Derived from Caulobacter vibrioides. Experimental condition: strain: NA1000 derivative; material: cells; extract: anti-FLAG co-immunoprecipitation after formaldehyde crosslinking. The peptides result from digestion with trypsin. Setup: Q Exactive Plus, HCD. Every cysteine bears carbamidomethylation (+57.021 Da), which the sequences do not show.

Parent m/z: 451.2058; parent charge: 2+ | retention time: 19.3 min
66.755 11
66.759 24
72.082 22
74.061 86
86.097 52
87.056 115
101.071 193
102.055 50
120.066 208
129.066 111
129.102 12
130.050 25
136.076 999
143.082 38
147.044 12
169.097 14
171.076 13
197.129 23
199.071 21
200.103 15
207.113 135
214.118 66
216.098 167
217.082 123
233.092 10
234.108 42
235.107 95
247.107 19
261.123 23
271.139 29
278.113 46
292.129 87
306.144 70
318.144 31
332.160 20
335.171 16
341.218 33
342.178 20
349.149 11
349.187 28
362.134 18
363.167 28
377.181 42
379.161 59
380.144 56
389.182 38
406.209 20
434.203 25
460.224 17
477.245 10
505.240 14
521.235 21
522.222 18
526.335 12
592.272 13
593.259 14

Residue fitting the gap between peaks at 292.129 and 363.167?
Gap 71.038: alanine (A), residue mass 71.037.

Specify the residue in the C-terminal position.
T = threonine.

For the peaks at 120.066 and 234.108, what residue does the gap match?
The residue mass of asparagine (N) is 114.043, which matches the gap of 114.042.

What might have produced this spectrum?
#1 GAYAAAYNT (0.99)

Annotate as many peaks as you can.
136.076 (Y immonium) | 120.066 (y1) | 101.071 (a2) | 216.098 (y2-H2O) | 207.113 (AY-CO internal) | 217.082 (y2-NH3) | 87.056 (N immonium) | 129.066 (b2) | 235.107 (AY internal) | 292.129 (b3) | 74.061 (T immonium) | 306.144 (AYA internal) | 214.118 (AAA internal) | 379.161 (y3-H2O) | 380.144 (y3-NH3) | 102.055 (y1-H2O) | 278.113 (YN internal) | 377.181 (AYAA internal) | 234.108 (y2) | 143.082 (AA internal) | 363.167 (b4) | 434.203 (b5) | 521.235 (y5-H2O) | 406.209 (a5) | 522.222 (y5-NH3) | 335.171 (a4) | 593.259 (y6-NH3) | 505.240 (b6) | 592.272 (y6-H2O) | 349.149 (AYN internal) | 477.245 (a6)

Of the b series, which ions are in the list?
b2, b3, b4, b5 and b6.